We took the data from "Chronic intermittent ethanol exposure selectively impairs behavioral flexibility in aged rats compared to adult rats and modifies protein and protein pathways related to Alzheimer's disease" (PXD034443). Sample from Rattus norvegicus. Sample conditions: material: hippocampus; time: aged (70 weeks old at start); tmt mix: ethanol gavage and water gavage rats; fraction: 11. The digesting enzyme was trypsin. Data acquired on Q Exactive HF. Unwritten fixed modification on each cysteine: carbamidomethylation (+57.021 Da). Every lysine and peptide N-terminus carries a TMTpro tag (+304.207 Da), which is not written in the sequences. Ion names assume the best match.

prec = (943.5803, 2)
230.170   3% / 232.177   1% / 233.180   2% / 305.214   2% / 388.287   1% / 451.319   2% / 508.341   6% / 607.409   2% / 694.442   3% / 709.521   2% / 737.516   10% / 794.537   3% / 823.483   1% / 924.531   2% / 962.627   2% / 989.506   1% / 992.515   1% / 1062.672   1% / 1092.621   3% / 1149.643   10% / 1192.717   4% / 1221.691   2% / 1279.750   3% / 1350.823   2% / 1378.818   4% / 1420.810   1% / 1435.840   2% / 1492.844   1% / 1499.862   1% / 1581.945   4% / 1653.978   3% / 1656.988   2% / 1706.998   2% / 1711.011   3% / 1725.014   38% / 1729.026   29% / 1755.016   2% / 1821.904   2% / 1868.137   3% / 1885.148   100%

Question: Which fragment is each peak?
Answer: y1 = 451.319; y2 = 508.341; y3 = 607.409; y4 = 694.442; y5 = 823.483; y6 = 924.531; y8 = 1092.621; y9 = 1149.643; b1 = 737.516; b2 = 794.537; b4 = 962.627; b6 = 1192.717; b7 = 1279.750; b8 = 1378.818; b9 = 1435.840; a1 = 709.521; a8 = 1350.823; cleaved tag = 305.214

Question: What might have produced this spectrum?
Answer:
  KGPATESVGK (almost certain, 99%)